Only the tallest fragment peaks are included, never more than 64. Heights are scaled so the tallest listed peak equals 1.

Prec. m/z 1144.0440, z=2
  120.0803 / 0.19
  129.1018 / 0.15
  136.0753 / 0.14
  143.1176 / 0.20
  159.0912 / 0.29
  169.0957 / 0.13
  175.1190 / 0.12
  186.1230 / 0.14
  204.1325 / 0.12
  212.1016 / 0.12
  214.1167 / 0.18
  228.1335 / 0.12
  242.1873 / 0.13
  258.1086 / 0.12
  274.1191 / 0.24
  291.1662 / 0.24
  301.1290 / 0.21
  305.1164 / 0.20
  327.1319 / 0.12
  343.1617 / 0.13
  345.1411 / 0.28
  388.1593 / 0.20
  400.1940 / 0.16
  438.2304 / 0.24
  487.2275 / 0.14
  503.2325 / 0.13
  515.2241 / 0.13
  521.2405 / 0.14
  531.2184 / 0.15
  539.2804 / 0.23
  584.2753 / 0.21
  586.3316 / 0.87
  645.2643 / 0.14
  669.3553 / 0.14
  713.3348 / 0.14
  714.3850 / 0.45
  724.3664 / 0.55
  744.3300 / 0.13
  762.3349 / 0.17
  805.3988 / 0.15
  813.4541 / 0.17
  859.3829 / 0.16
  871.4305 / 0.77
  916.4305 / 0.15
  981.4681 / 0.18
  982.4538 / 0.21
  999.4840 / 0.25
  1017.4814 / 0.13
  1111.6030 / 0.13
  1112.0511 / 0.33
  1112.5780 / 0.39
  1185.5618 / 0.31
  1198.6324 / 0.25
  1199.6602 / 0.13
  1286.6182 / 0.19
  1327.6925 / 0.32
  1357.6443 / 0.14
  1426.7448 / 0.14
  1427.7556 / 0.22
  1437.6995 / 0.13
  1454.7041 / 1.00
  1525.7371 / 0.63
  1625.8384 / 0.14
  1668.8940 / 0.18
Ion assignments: {"204.1325": "y2", "291.1662": "y3", "438.2304": "y4", "539.2804": "y5", "724.3664": "y7", "871.4305": "y8", "999.4840": "y9", "1185.5618": "y10", "1286.6182": "y11", "1357.6443": "y12", "1454.7041": "y13", "1525.7371": "y14", "762.3349": "b7", "129.1018": "y1-18", "186.1230": "y2-18", "981.4681": "y9-18", "982.4538": "y9-17", "584.2753": "y10-18^2", "1437.6995": "y13-17", "258.1086": "b3-18", "345.1411": "b4-18", "531.2184": "b5-18", "645.2643": "b6-18", "744.3300": "b7-18", "169.0957": "internal AP", "214.1167": "internal NV", "274.1191": "internal SW", "301.1290": "internal WN", "388.1593": "internal SWN", "400.1940": "internal WNV", "487.2275": "internal SWNV", "120.0803": "Imm-F", "159.0912": "Imm-W"}
Ranking: {"SSTSWNVAPATWQFGQTFSGK": "confident, 99%"}
Formula: C104H147N27O32; Calculated monoisotopic mass: 2286.0705 Da; Cleavages seen: 12 of 20; Observed mass: 2286.073 Da

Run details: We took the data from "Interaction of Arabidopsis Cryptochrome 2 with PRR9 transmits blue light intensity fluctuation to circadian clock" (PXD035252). Origin (species): Arabidopsis thaliana. Sample conditions: genotype: PRR9:PRR9-GFP transgenic; material: seedlings; treatment: blue light 40 µmol m-2 s-1; time: 5 h blue light from ZT0 (ZT5); medium: MS medium with 3% sucrose; extract: GFP-Trap immunoprecipitation of PRR9-GFP, on-bead trypsin digest. Enzyme: trypsin. Instrument: Orbitrap Fusion Lumos, HCD.